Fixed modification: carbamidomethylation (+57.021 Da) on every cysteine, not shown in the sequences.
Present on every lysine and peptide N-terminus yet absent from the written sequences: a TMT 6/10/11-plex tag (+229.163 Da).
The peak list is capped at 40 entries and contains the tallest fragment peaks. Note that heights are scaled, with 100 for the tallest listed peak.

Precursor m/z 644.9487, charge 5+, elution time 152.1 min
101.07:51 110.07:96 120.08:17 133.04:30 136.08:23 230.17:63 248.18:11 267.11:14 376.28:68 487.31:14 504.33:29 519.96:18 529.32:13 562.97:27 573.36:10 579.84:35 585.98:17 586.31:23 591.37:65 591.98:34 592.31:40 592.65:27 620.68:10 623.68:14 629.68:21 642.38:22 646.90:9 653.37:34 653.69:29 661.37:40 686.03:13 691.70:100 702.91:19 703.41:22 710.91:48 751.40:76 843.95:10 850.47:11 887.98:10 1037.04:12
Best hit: CKPVNTFVH(ox)ESLADVQAVCSQK
Conf.: 65%
Other contenders: none
Identified fragments: 376.28 y1, 504.33 y2, 591.37 y3, 751.40 y4, 850.47 y5, 529.32 b5++, 579.84 b6++, 653.37 b7++, 702.91 b8++, 519.96 b9+++, 843.95 b10++, 562.97 b10+++, 591.98 b11+++, 629.68 b12+++, 1037.04 b14++, 691.70 b14+++, 487.31 y2-NH3, 573.36 y3-H2O, 101.07 Imm-Q, 110.07 Imm-H, 120.08 Imm-F, 133.04 Imm-C(cam), 230.17 tag ion, 703.41 b8++ M+1

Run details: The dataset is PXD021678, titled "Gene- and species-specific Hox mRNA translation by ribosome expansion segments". Sample organism: Mus musculus. Recorded for this sample: strain: C3H/10T1/2; material: cell lysate; extract: 4xS1m aptamer RNA pulldown, RNase A eluate. Proteolysis: trypsin. Instrument: LTQ Orbitrap Elite (fragmentation by HCD).